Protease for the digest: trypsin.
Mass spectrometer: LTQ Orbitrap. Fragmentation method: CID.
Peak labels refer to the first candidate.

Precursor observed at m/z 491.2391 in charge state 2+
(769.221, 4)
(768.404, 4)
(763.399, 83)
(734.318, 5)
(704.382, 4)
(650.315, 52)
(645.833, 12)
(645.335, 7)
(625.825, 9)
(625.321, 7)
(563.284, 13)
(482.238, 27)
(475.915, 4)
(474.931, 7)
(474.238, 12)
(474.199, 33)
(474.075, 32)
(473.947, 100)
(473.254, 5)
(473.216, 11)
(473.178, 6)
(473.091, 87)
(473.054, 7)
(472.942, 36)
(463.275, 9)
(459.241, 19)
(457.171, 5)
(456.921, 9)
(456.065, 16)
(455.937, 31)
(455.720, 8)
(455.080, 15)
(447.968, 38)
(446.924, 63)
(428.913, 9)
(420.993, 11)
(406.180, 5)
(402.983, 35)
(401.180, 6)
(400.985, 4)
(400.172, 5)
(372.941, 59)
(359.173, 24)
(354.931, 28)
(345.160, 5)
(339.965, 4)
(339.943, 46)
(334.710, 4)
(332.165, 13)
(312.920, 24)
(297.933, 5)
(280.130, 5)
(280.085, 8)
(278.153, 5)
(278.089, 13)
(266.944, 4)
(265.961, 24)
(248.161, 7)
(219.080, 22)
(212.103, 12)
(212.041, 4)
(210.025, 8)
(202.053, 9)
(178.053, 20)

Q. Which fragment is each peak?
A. 248.161 = y2, 563.284 = y4, 650.315 = y5, 763.399 = y6, 455.720 = y7^2+, 219.080 = b2, 332.165 = b3, 734.318 = b6, 459.241 = precursor-CH4SO^2+, 482.238 = precursor-H2O^2+

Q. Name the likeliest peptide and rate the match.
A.
1. AM[+15.9949]ISWETK [0.99]

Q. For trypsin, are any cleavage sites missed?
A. None.

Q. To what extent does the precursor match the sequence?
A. Theoretical m/z 491.2391; mass error -0.1 ppm.

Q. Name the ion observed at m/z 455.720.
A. The peak at m/z 455.720 comes from y7^2+, that is, the last 7 residues (MISWETK), charge 2+.

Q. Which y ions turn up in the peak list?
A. y2, y4, y5, y6 and y7.